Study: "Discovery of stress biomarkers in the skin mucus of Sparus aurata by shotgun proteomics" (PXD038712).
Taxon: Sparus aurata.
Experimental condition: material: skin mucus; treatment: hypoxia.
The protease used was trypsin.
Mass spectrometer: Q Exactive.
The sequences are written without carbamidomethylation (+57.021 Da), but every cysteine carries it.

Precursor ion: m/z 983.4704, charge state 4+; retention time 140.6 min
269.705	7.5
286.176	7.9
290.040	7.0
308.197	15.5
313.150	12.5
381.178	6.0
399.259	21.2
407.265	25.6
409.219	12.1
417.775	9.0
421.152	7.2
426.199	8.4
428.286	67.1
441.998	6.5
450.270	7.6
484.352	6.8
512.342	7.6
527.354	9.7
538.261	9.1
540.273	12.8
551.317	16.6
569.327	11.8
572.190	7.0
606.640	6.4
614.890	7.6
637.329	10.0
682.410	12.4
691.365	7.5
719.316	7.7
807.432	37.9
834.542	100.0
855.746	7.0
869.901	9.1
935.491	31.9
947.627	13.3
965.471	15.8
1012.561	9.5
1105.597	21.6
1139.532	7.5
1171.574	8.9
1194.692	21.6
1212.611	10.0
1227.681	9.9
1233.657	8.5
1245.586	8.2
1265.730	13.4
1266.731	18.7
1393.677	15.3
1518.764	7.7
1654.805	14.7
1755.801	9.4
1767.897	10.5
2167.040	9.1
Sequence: LPPDYQAAHHEFALNFNPTNPYCQGIQGIVEAYR - probable
Modifications: only the fixed ones | Formula: C178H256N48O52S | Calculated mass: 3929.8584 Da | Precursor mass error: -1.5 ppm | Explained intensity: 25% | Cleavages seen: 10 of 33 | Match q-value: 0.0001 | From protein: Copine-3 (CPNE1, A0A671YCU1) | Residues: 345-378 | Organism: Sparus aurata | Observed mass: 3929.852 Da
Annotation: 409.22 -> y3 | 538.26 -> y4 | 637.33 -> y5 | 807.43 -> y7 | 935.49 -> y8 | 1105.60 -> y10 | 1233.66 -> y11 | 1393.68 -> y12 | 308.20 -> b3 | 1139.53 -> b20++ | 313.15 -> int(NPT) | 421.15 -> int(PYC) | 719.32 -> int(PYCQGI)